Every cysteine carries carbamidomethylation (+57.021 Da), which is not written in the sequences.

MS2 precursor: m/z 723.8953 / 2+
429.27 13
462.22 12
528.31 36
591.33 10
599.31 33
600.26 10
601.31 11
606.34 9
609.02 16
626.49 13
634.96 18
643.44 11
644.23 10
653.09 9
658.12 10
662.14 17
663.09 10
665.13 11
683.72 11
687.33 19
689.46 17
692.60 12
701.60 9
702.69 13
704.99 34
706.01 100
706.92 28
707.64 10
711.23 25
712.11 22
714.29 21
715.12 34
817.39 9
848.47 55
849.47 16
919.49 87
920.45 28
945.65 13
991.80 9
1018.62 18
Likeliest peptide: SDIIVAPSILSANF (35%)
Neutral mass: 1445.776 Da
Peak annotations:
919.49  y9
848.47  y8
528.31  b5
715.12  prec-H2O++
599.31  b6
920.45  y9 M+1
1018.62  y10
849.47  y8 M+1
429.27  b4
600.26  b6 M+1

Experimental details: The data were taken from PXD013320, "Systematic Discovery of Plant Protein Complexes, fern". The sample originates from Ceratopteris richardii. Sample conditions: run type: fraction series; material: frond extract; extract: native extract, size exclusion chromatography. The digest was prepared with trypsin. Analysis was carried out on Orbitrap Fusion. MS2 resolution: low (0.5 m/z tolerance).